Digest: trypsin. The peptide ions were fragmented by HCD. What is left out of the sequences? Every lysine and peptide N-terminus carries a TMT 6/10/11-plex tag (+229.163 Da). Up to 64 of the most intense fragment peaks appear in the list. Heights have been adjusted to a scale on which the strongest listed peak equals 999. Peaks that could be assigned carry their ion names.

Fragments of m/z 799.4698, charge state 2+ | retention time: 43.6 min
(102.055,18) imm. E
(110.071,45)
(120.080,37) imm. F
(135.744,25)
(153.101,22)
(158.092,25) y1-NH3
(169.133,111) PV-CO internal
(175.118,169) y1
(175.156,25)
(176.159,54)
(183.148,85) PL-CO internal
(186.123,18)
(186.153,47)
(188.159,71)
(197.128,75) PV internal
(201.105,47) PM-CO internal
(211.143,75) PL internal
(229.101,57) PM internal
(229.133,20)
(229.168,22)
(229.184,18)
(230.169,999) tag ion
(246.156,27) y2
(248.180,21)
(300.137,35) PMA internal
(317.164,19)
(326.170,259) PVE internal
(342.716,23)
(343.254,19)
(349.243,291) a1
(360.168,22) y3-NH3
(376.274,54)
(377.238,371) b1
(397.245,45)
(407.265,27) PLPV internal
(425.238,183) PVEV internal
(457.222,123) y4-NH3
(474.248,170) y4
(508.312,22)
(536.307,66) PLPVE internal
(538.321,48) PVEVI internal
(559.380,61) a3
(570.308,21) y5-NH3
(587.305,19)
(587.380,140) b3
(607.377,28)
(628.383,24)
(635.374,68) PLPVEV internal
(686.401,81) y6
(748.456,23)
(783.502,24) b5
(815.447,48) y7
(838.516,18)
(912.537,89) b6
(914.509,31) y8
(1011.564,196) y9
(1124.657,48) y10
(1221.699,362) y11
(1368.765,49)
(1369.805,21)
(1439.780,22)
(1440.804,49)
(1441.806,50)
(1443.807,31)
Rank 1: FPLPVEVIPMAR - 90%
Modified residues: only the fixed ones
Calculated monoisotopic mass: 1596.9265 Da
Precursor error: -0.9 ppm
Share of listed intensity explained: 83%
Bonds covered: 9 of 11
Measured neutral mass: 1596.925 Da